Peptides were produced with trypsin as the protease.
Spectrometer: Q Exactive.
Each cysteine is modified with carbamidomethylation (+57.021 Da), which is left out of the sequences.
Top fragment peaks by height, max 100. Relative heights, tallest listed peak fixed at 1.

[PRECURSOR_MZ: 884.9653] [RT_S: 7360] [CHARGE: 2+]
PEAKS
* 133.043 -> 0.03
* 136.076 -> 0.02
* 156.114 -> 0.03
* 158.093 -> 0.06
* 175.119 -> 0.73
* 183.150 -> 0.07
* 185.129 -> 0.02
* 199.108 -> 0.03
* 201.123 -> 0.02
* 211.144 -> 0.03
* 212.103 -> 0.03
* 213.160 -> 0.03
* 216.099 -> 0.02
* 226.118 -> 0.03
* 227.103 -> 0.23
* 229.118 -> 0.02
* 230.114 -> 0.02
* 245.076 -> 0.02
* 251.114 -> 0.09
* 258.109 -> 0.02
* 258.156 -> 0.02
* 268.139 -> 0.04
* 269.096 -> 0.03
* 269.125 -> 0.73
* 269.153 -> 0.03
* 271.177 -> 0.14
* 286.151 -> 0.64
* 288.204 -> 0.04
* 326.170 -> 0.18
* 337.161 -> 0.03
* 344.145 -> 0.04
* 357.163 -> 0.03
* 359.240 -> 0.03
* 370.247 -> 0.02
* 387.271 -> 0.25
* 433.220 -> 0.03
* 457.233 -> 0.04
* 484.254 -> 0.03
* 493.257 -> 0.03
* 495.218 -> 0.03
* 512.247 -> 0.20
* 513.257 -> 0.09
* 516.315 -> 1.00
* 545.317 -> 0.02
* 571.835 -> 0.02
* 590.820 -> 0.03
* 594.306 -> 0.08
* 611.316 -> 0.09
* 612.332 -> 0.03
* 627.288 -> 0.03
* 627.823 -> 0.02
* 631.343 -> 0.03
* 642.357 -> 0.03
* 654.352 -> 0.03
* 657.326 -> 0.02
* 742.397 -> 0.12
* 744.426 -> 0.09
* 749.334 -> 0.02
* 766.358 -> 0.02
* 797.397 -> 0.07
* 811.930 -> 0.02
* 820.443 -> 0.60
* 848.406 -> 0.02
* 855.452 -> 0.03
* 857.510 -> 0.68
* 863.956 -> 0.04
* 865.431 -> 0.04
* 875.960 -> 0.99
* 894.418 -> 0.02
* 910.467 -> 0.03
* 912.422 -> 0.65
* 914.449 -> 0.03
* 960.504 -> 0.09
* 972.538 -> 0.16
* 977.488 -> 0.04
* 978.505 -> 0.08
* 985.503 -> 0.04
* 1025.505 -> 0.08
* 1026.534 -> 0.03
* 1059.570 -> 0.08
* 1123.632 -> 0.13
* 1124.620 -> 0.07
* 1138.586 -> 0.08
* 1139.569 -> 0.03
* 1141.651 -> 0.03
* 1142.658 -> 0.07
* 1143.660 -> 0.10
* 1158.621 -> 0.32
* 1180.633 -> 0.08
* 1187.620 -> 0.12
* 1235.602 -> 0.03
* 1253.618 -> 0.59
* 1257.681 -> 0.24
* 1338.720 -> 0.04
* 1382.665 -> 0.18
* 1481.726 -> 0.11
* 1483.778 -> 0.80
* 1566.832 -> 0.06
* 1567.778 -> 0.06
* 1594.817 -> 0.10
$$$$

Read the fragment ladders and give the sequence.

From precursor m/z 884.9653 and charge 2+, the neutral mass comes to 1767.916 Da.

y ladder, read from the C-terminal end, beginning with water plus a proton (19.018):
y1 175.119: +156.101 = R
y2 288.204: +113.085 = L/I
y3 387.271: +99.067 = V
y4 516.315: +129.044 = E
y5 631.343: +115.028 = D
y6 744.426: +113.083 = L/I
y7 857.510: +113.084 = L/I
y8 972.538: +115.028 = D
y9 1158.621: +186.083 = W
y10 1257.681: +99.060 = V
y12 1483.778: +226.097 = a gap that may be E + P (this step gives no order)
The last y ion falls 285.15 short of MH+, which corresponds to a gap that may be E + R, or V + W (this step gives no order)

b ions, from the N-terminus, starting at a proton (1.007):
b2 286.151: +285.144 = a gap that may be E + R, or V + W (this step gives no order)
b4 512.247: +226.096 = a gap that may be E + P (this step gives no order)
b5 611.316: +99.069 = V
b6 797.397: +186.081 = W
b7 912.422: +115.025 = D
b8 1025.505: +113.083 = L/I
b9 1138.586: +113.081 = L/I
b10 1253.618: +115.032 = D
b11 1382.665: +129.047 = E
b12 1481.726: +99.061 = V
b13 1594.817: +113.091 = L/I
End of the b ladder to MH+ - H2O: 156.10 = R

Sequence with mass gaps: <285.144><226.096>VWDLLDEVLR. Leu and Ile weigh the same, so both are written L.

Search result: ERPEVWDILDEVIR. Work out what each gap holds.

285.144 Da is ER, whose residues add up to 285.144.
226.096 Da is PE, whose residues add up to 226.095.
Whole peptide: calculated 1767.916 Da, measured 1767.916.

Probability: 0.99
Annotation: y4 (516.315), p-18^2 (875.960), y12 (1483.778), y1 (175.119), b2-17 (269.125), y7 (857.510), b7 (912.422), b2 (286.151), y13^2 (820.443), b10 (1253.618), y9 (1158.621), y3 (387.271), y10 (1257.681), int(PE) (227.103), b4 (512.247), int(PEV) (326.170), b11 (1382.665), y8 (972.538), y2-17 (271.177), y12^2 (742.397), b12 (1481.726), b13 (1594.817), b8^2 (513.257), y6 (744.426), b5 (611.316), b8 (1025.505), b9 (1138.586), b6 (797.397), y1-17 (158.093), y2 (288.204), int(DILD) (457.233), b2-18 (268.139), int(DEV) (344.145), y5 (631.343), int(VI) (213.160), int(PE-28) (199.108), b4-17 (495.218), b10-18 (1235.602), a4 (484.254), b7-18 (894.418), int(DE) (245.076), y13-17^2 (811.930), a2 (258.156), y3-17 (370.247), int(EV) (229.118), int(EV-28) (201.123)